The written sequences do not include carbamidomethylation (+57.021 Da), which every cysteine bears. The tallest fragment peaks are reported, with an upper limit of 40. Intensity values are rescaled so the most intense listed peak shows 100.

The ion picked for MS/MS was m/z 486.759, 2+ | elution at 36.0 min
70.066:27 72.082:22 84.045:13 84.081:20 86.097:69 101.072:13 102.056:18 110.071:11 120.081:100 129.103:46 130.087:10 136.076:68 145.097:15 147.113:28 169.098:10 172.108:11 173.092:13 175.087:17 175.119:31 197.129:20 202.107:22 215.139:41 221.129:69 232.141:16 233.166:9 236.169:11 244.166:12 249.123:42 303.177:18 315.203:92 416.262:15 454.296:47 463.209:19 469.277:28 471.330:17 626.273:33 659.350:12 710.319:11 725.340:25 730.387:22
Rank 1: EIANELAGR [0.99]
Modifications: none; Monoisotopic mass: 971.5036 Da; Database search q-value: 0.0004; Protein match: Uncharacterized protein (Esi_0095_0093, D8LU78); Residues: 47-55; Neutral mass: 971.503 Da
Peak labels: 84.045 is E-H2O immonium, 86.097 is L/I immonium, 102.056 is a1+, 175.119 is y1+, 215.139 is a2+, 232.141 is y2+, 303.177 is y3+, 416.262 is y4+, 659.350 is y6+, 730.387 is y7+

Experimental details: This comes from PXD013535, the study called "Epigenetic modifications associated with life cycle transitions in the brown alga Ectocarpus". Biological source: Ectocarpus siliculosus. Recorded for this sample: strain: Ec32; material: histones from isolated nuclei; extract: acid-extracted histones, SDS-PAGE gel band, protease digest. Protease: trypsin. Acquisition: HCD on Q Exactive HF-X.